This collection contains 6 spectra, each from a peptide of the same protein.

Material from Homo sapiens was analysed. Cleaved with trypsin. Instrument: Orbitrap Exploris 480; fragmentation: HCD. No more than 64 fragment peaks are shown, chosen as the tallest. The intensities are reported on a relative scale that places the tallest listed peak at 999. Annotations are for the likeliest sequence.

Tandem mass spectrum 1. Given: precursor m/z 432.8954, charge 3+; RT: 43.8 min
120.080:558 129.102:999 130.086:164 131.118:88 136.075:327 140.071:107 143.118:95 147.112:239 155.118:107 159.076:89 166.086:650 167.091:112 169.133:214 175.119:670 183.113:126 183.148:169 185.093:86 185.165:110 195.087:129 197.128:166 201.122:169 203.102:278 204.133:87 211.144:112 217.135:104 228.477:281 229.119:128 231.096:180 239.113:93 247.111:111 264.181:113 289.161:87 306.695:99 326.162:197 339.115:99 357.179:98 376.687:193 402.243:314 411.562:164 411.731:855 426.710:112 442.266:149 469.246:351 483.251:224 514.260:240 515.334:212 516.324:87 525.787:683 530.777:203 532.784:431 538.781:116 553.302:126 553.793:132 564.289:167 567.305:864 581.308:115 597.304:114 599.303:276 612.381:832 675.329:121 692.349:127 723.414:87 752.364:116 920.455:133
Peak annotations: 175.119 -> y1, 581.308 -> y4, 411.731 -> y6(2+), 469.246 -> y7(2+), 525.787 -> y8(2+), 599.303 -> y9(2+), 247.111 -> b2, 564.289 -> y4-NH3, 692.349 -> y5-NH3, 920.455 -> y7-NH3, 567.305 -> y9-CH4SO(2+), 183.113 -> b2-CH4SO, 411.562 -> p-CH4SO(3+), 357.179 -> int(DLQ), 136.075 -> imm(Y)
Proposed sequence: VM(+15.99)LDLQSYRR
Assignment confidence: 99%

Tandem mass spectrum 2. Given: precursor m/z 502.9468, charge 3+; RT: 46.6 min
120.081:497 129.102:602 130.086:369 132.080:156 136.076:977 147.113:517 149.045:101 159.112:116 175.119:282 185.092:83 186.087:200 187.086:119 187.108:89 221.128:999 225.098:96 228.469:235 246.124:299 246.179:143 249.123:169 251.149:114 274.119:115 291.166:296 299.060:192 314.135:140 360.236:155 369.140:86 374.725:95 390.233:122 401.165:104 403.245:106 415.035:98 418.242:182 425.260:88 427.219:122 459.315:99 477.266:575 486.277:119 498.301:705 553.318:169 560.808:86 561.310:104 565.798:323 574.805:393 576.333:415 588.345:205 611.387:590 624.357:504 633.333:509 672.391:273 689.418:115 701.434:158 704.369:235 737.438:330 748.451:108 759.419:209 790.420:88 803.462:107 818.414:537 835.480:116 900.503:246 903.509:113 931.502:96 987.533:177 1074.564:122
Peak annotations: 147.113 -> y1, 291.166 -> y3, 390.233 -> y4, 477.266 -> y5, 576.333 -> y6, 689.418 -> y7, 803.462 -> y8, 403.245 -> b3, 633.333 -> b5, 704.369 -> b6, 818.414 -> b7, 931.502 -> b8, 129.102 -> y1-H2O, 130.086 -> y1-NH3, 187.108 -> y4-NH3(2+), 672.391 -> y7-NH3, 120.081 -> b2-NH3(2+), 486.277 -> b4-H2O, 790.420 -> a7, 903.509 -> a8
Proposed sequence: RVFTEANLVSVGSK
Assignment confidence: 99%

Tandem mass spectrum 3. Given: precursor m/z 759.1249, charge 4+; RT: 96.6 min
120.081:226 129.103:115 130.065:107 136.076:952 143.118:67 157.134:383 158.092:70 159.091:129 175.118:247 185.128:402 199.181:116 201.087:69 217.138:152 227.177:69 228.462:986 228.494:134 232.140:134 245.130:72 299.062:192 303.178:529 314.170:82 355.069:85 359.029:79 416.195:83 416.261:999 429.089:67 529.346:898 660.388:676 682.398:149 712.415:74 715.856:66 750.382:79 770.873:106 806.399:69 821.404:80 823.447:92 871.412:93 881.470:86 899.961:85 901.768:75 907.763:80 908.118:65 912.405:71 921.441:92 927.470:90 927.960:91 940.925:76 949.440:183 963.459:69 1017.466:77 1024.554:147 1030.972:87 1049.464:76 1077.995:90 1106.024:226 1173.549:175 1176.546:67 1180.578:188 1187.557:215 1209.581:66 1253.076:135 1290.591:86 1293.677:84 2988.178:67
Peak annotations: 175.118 -> y1, 232.140 -> y2, 303.178 -> y3, 416.261 -> y4, 529.346 -> y5, 660.388 -> y6, 823.447 -> y7, 1180.578 -> y11, 1293.677 -> y12, 715.856 -> y13(2+), 185.128 -> b2, 314.170 -> b3, 1176.546 -> b10, 927.470 -> b15(2+), 1106.024 -> b19(2+), 1187.557 -> b20(2+), 1253.076 -> b21(2+), 158.092 -> y1-NH3, 157.134 -> a2, 199.181 -> int(LL-CO), 201.087 -> int(AE), 217.138 -> int(ML-CO), 227.177 -> int(LL), 245.130 -> int(ML), 136.076 -> imm(Y), 159.091 -> imm(W)
Proposed sequence: LAEPTEKEYDWLQHLANDGYMLLAGR
Assignment confidence: 99%

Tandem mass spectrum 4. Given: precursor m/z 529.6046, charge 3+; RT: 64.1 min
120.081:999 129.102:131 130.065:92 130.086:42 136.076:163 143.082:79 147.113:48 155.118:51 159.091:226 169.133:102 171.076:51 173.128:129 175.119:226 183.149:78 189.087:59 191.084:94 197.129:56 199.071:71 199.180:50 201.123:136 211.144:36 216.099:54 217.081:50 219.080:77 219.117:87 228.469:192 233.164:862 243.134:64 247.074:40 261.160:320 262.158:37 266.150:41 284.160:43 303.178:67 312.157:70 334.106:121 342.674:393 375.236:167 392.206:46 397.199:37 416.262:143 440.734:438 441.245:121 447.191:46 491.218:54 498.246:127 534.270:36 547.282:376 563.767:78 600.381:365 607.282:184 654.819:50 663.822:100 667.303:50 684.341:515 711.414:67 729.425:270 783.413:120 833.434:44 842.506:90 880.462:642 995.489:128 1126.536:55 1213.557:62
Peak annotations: 175.119 -> y1, 375.236 -> y3, 547.282 -> y5, 684.341 -> y6, 342.674 -> y6(2+), 783.413 -> y7, 392.206 -> y7(2+), 880.462 -> y8, 440.734 -> y8(2+), 995.489 -> y9, 498.246 -> y9(2+), 1126.536 -> y10, 563.767 -> y10(2+), 1213.557 -> y11, 607.282 -> y11(2+), 663.822 -> y12(2+), 261.160 -> b2, 654.819 -> y12-H2O(2+), 233.164 -> a2, 169.133 -> int(PV-CO), 173.128 -> int(LS-CO), 191.084 -> int(SM-CO), 197.129 -> int(PV), 201.123 -> int(LS), 219.080 -> int(SM), 247.074 -> int(MD), 312.157 -> int(DPV), 334.106 -> int(SMD), 447.191 -> int(LSMD), 120.081 -> imm(F)
Proposed sequence: LFLSMDPVHGDISR
Assignment confidence: 99%
Probably co-isolated: ESLEALLQR (2+, m/z 529.79): 217.081 -> b2, 303.178 -> y2, 416.262 -> y3, 600.381 -> y5, 729.425 -> y6, 842.506 -> y7

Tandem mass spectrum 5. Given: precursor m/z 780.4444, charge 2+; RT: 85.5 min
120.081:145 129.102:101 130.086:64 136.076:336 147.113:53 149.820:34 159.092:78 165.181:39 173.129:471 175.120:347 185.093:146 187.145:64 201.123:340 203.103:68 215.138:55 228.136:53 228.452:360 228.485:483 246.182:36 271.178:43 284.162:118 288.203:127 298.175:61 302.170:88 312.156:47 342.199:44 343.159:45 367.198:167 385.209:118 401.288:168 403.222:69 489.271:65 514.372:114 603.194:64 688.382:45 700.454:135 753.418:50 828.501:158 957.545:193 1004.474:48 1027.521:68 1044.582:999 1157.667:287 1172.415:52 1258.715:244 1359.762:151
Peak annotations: 175.120 -> y1, 288.203 -> y2, 401.288 -> y3, 514.372 -> y4, 700.454 -> y5, 828.501 -> y6, 957.545 -> y7, 1044.582 -> y8, 1157.667 -> y9, 1258.715 -> y10, 1359.762 -> y11, 201.123 -> b2, 302.170 -> b3, 403.222 -> b4, 271.178 -> y2-NH3, 284.162 -> b3-H2O, 385.209 -> b4-H2O, 173.129 -> a2, 185.093 -> int(TT-H2O), 187.145 -> int(LT-CO), 203.103 -> int(TT), 215.138 -> int(LT), 159.092 -> imm(W)
Proposed sequence: SLTTLSEQWIILR
Assignment confidence: 99%

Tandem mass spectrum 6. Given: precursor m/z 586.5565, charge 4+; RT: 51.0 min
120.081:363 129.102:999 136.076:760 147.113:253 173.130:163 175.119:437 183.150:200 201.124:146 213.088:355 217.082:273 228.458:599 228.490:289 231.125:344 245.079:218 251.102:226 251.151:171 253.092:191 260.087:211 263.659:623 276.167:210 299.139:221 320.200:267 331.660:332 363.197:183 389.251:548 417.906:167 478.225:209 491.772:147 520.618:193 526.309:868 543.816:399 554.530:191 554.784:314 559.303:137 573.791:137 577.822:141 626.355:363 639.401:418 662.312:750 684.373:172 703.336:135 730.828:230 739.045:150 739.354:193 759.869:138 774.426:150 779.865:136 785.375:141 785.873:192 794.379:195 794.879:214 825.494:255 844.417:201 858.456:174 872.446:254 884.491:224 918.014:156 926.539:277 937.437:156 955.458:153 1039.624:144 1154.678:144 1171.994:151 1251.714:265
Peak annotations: 175.119 -> y1, 276.167 -> y2, 389.251 -> y3, 526.309 -> y4, 263.659 -> y4(2+), 639.401 -> y5, 320.200 -> y5(2+), 825.494 -> y7, 926.539 -> y8, 1039.624 -> y9, 577.822 -> y10(2+), 1251.714 -> y11, 626.355 -> y11(2+), 417.906 -> y11(3+), 559.303 -> y15(3+), 739.045 -> y20(3+), 554.530 -> y20(4+), 955.458 -> b9, 478.225 -> b9(2+), 759.869 -> b14(2+), 937.437 -> b9-H2O, 794.379 -> b15-H2O(2+), 794.879 -> b15-NH3(2+), 554.784 -> y20(4+) isotope
Proposed sequence: KHDEASSLSHPDLTSVIHLTR
Assignment confidence: 99%

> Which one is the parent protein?
Midasin (MDN1, Q9NU22).